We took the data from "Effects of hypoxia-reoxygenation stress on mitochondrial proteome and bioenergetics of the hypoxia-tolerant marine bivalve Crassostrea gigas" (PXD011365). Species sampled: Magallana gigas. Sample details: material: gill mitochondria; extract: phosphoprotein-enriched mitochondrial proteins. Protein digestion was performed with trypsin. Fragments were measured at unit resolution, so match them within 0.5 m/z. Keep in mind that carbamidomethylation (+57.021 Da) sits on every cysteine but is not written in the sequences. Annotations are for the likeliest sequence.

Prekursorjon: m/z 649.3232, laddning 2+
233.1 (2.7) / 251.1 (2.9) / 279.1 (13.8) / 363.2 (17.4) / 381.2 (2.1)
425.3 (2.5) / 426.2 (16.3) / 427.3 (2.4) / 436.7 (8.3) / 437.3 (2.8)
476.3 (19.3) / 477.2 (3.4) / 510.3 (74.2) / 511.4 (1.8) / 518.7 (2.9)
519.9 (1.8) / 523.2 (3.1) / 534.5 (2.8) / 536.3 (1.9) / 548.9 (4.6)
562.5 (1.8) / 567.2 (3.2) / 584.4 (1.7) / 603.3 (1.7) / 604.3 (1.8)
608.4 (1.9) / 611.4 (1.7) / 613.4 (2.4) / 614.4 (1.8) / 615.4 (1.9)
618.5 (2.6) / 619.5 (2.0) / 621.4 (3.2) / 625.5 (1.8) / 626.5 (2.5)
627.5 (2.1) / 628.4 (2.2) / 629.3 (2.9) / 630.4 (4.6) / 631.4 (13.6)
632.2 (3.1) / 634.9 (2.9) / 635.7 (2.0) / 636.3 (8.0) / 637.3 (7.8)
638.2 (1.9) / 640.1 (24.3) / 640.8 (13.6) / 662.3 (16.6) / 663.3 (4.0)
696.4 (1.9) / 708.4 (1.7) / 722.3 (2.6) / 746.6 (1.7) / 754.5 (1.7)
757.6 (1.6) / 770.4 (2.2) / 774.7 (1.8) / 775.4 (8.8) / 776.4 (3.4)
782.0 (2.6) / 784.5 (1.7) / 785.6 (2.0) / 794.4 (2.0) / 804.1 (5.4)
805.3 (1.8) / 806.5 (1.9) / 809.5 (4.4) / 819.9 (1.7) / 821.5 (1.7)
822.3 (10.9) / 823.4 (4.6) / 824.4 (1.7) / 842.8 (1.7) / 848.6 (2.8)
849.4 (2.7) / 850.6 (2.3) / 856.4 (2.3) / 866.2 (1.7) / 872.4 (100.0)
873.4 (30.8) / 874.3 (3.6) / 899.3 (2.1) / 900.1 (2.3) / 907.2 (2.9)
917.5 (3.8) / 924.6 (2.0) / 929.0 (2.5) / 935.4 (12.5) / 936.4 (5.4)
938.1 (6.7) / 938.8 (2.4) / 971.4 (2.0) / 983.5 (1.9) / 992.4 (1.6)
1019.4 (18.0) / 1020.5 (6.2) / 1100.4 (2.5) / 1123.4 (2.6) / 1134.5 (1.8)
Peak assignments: 363.2 -> y3 +GMR; 476.3 -> y4 +I; 662.3 -> y5 +W; 775.4 -> y6 +L; 872.4 -> y7 +P; 436.7 -> y7^2; 1019.4 -> y8 +F; 510.3 -> y8^2; 279.1 -> b2 +YD; 426.2 -> b3 +F; 523.2 -> b4 +P; 636.3 -> b5 +L; 822.3 -> b6 +W; 935.4 -> b7 +I; 1123.4 -> b9 +GM; 917.5 -> b7-H2O; 251.1 -> a2; 640.1 -> prec-H2O^2; 427.3 -> b3 13C; 477.2 -> y4 13C; 663.3 -> y5 13C; 776.4 -> y6 13C; 823.4 -> b6 13C; 873.4 -> y7 13C; 936.4 -> b7 13C; 1020.5 -> y8 13C
Potential peptides:
#1 YDFPLWIGMR (almost certain)
Modified residues: none; Elemental formula: C63H88N14O14S; Precursor mass error: -0.5 ppm; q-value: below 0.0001; Residues whose order the peaks leave open: Y1-D2, G8-M9